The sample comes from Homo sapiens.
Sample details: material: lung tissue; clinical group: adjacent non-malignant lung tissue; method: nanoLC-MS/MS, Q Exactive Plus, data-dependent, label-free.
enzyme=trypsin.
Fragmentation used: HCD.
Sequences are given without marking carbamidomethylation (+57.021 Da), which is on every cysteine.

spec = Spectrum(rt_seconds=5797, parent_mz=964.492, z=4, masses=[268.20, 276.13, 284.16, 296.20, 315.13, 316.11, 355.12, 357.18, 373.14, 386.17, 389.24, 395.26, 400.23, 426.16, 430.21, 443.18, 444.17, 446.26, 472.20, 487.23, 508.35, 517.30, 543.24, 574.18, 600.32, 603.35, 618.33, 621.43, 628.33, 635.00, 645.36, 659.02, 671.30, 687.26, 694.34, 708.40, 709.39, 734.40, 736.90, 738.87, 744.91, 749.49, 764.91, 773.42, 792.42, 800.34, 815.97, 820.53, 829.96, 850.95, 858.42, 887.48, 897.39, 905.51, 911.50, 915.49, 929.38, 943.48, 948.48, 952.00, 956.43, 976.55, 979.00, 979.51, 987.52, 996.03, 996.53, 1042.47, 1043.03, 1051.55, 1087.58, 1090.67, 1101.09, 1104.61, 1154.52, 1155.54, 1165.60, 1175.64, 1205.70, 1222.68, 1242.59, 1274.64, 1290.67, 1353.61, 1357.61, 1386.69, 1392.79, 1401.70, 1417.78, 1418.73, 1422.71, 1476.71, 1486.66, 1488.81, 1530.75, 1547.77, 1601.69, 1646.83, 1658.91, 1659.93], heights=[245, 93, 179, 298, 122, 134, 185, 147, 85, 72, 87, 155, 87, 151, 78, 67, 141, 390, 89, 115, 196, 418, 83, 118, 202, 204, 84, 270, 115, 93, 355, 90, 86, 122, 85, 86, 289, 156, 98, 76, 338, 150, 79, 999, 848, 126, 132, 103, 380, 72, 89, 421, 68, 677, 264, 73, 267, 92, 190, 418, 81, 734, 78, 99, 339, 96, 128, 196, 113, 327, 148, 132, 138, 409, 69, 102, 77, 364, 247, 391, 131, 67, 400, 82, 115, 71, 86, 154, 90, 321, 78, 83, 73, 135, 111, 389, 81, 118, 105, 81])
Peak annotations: 389.24 -> y3, 446.26 -> y4, 517.30 -> y5, 645.36 -> y6, 792.42 -> y7, 905.51 -> y8, 976.55 -> y9, 1104.61 -> y10, 1175.64 -> y11, 1290.67 -> y12, 1418.73 -> y13, 1547.77 -> y14, 1646.83 -> y15, 628.33 -> y6-NH3, 1087.58 -> y10-NH3, 1401.70 -> y13-NH3, 1530.75 -> y14-NH3, 948.48 -> precursor-CH4SO^4, 315.13 -> QDA internal, 316.11 -> DEA internal, 355.12 -> EQD-H2O internal, 357.18 -> QVE internal, 373.14 -> EQD internal, 386.17 -> DAQA internal, 444.17 -> DEAQ internal, 472.20 -> VEQD internal
Best hit: [Carbamyl]-M[Oxidation]LVVLLQANRDPDAGIDEAQVEQDAQALFQAGELK (90%)
Molecular formula: C165H268N46O58S
Theoretical neutral mass: 3853.9156 Da
Protein: Annexin A5 (ANXA5, P08758)
Residues: 152-186
Precursor neutral mass: 3853.939 Da